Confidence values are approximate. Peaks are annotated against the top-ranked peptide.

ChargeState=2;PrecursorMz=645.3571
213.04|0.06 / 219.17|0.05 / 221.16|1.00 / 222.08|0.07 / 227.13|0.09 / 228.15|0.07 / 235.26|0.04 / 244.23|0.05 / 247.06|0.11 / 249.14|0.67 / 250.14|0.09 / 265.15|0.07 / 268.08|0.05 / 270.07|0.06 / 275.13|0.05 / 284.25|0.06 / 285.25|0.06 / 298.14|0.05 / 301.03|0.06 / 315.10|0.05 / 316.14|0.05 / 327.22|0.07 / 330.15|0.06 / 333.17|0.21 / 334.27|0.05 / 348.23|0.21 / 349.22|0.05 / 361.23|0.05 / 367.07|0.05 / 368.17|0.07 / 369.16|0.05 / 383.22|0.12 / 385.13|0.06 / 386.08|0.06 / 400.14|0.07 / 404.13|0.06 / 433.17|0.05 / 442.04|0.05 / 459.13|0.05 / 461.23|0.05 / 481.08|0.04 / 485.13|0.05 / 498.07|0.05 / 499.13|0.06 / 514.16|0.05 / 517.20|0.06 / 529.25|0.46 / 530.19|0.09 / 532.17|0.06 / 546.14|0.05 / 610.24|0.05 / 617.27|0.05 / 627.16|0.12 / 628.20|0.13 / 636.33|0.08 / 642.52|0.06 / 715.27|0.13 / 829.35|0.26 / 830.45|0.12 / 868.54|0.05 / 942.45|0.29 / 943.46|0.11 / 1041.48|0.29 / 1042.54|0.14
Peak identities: y2 at 333.17 | y4 at 529.25 | y5 at 715.27 | y6 at 829.35 | y7 at 942.45 | y8 at 1041.48 | b2 at 249.14 | b3 at 348.23 | b4 at 461.23 | y2-H2O at 315.10 | y2-NH3 at 316.14 | b3-H2O at 330.15 | a2 at 221.16 | a4 at 433.17 | p-H2O(2+) at 636.33 | y4 M+1 at 530.19 | y6 M+1 at 830.45 | y7 M+1 at 943.46 | y8 M+1 at 1042.54
Putative peptide: TFVINWPVWK 99%
Formula: C66H92N14O13 | Monoisotopic mass: 1288.6968 Da | Precursor mass error: +2.2 ppm | Explained intensity: 61% | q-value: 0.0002 | Taxon: Bacillus subtilis | Observed mass: 1288.700 Da

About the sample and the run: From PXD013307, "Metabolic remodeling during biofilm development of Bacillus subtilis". Species: Bacillus subtilis subsp. subtilis NCIB 3610 = ATCC 6051 = DSM 10. Experimental condition: strain: NCIB 3610; material: pellicle biofilm cells; time: 32 h. The enzyme used for digestion was trypsin. Fragmentation mode: HCD. Fragments were measured at unit resolution, so match them within 0.5 m/z.